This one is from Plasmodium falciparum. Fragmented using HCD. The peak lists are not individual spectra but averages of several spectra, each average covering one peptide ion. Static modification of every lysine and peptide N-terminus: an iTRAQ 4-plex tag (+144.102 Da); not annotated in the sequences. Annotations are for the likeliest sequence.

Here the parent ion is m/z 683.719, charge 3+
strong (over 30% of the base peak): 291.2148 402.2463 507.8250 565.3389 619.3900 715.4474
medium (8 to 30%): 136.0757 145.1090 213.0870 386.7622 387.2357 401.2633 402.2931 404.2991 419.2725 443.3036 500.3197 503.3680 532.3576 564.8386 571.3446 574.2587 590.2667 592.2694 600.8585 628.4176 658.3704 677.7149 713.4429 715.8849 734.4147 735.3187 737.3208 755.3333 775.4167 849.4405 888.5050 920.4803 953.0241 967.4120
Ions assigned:
mz,ion
291.21,y1 +K
419.27,y2 +Q
532.36,y3 +L
619.39,y4 +S
734.41,y5 +D
849.44,y6 +D
920.48,y7 +A
775.42,y11++
888.51,y13++ +LI
387.24,b2 +EL
500.32,b3 +I
386.76,b4++ +K
443.30,b5++ +L
507.83,b6++ +E
565.34,b7++ +D
600.86,b8++ +A
658.37,b9++ +D
715.88,b10++ +D
401.26,y2-H2O
402.25,y2-NH3
677.71,precursor-H2O+++
628.42,int(IKLE)
145.11,cleaved tag
Shortlist:
- ELIKLEDADDSLQK, probability 99%
PTMs: only the fixed ones
Elemental formula: C81[13C]9H153N20[15N]3O30
Calculated mass: 2048.1367 Da
Matched intensity: 67%
Residues the ladder does not order: none